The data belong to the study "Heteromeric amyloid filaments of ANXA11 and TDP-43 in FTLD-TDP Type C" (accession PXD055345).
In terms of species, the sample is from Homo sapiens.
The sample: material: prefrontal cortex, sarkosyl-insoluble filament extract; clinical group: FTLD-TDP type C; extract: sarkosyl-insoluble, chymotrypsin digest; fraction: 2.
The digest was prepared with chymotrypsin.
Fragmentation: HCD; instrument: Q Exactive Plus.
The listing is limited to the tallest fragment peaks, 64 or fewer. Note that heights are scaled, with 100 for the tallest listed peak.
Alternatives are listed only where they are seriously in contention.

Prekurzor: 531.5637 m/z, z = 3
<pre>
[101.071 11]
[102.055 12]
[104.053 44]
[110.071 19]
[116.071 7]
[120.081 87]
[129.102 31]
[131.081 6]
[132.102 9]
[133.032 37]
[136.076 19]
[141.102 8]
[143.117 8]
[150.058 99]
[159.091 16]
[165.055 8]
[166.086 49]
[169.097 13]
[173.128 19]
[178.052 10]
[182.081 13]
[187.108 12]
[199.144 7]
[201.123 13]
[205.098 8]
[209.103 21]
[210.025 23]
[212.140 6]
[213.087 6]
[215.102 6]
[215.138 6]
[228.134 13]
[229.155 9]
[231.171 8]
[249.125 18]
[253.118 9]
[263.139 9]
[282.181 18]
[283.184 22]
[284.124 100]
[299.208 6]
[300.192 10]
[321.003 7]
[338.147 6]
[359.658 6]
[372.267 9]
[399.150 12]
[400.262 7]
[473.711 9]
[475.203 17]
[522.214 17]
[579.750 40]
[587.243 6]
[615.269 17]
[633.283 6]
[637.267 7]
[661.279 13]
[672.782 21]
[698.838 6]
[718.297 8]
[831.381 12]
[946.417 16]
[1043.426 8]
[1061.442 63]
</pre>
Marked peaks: y1+ at 150.058 | y2+ at 249.125 | b2+ at 209.103 | b3+ at 338.147 | b4+ at 475.203 | b5+ at 661.279 | b6+ at 718.297 | b6++ at 359.658 | b7+ at 831.381 | b8+ at 946.417 | b8++ at 473.711 | b9+ at 1061.442 | b10++ at 579.750 | b11++ at 615.269 | b12++ at 672.782 | b9-H2O+ at 1043.426 | b9-H2O++ at 522.214 | a5+ at 633.283 | int PA-CO at 141.102 | int PA at 169.097 | int DV-CO at 187.108 | int DP at 213.087 | int DV at 215.102 | int DPA at 284.124 | int DDPA at 399.150 | immonium E at 102.055 | immonium M at 104.053 | immonium H at 110.071 | immonium W at 159.091
Ranking:
* AHEHWGLDDPADVM - 99%
Theoretical neutral mass: 1591.6725 Da; Error: -2.1 ppm; Share of listed intensity explained: 55%; Bonds covered: 12 of 13; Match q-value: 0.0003; From protein: 4-aminobutyrate aminotransferase, mitochondrial (ABAT, P80404); Position in protein: 340-353; Species: Homo sapiens; Precursor neutral mass: 1591.669 Da; Termini: one end was not made by the enzyme